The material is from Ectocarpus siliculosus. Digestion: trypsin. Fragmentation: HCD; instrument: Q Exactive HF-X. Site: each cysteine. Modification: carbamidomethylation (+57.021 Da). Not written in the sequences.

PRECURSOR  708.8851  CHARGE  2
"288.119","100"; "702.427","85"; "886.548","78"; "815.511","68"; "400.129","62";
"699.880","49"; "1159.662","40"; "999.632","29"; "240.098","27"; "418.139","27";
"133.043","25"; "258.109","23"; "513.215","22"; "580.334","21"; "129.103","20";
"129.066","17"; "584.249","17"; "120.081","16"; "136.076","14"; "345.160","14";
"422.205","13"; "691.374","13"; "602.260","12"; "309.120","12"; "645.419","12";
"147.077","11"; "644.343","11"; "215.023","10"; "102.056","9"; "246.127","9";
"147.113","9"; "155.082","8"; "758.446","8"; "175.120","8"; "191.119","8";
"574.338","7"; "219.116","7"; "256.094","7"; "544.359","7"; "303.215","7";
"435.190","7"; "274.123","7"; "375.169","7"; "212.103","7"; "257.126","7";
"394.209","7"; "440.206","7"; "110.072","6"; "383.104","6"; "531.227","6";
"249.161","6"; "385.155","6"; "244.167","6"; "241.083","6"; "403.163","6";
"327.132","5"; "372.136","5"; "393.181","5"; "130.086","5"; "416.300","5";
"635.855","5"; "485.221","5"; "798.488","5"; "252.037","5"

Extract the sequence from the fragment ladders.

The precursor at m/z 708.8851, charge 2+, has a neutral mass of 1415.756 Da.

The y series is read from the C-terminus and starts from water plus a proton (19.018):
y1 147.113: +128.095 = K
y2 303.215: +156.102 = R
y3 416.300: +113.085 = L/I
y4 544.359: +128.059 = Q
y6 702.427: +158.068 = a gap, perhaps A + S, or G + T
y7 815.511: +113.084 = L/I
y8 886.548: +71.037 = A
y9 999.632: +113.084 = L/I
y10 1159.662: +160.030 = C(+57.02)
Last y ion to whole peptide (MH+): 257.10 = a gap, perhaps A + W, or C(+57.02) + P, or E + Q

For the b series, read from the N-terminus and start from a proton (1.007):
b2 258.109: +257.102 = a gap, perhaps A + W, or C(+57.02) + P, or E + Q
b3 418.139: +160.030 = C(+57.02)
b4 531.227: +113.088 = L/I
b5 602.260: +71.033 = A

That gives [gap 257.102]CLAL[gap 158.068]QLRK; these steps do not settle the rest. Leu and Ile weigh the same, so both are written L.

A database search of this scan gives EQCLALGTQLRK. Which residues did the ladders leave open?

257.102: EQ, 257.101 by calculation
158.068: GT, 158.069 by calculation
Its calculated mass is 1415.755 Da, and the precursor gives 1415.756.

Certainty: almost certain
Annotation:
| m/z | ion |
|---|---|
| 147.113 | y1 |
| 303.215 | y2 |
| 416.300 | y3 |
| 544.359 | y4 |
| 702.427 | y6 |
| 815.511 | y7 |
| 886.548 | y8 |
| 999.632 | y9 |
| 1159.662 | y10 |
| 580.334 | y10 2+ |
| 258.109 | b2 |
| 418.139 | b3 |
| 531.227 | b4 |
| 602.260 | b5 |
| 129.103 | y1-H2O |
| 130.086 | y1-NH3 |
| 798.488 | y7-NH3 |
| 635.855 | y11-NH3 2+ |
| 240.098 | b2-H2O |
| 241.083 | b2-NH3 |
| 400.129 | b3-H2O |
| 513.215 | b4-H2O |
| 584.249 | b5-H2O |
| 102.056 | a1 |
| 699.880 | precursor-H2O 2+ |
| 246.127 | internal CL-CO |
| 274.123 | internal CL |
| 345.160 | internal CLA |
| 133.043 | immonium C(cam) |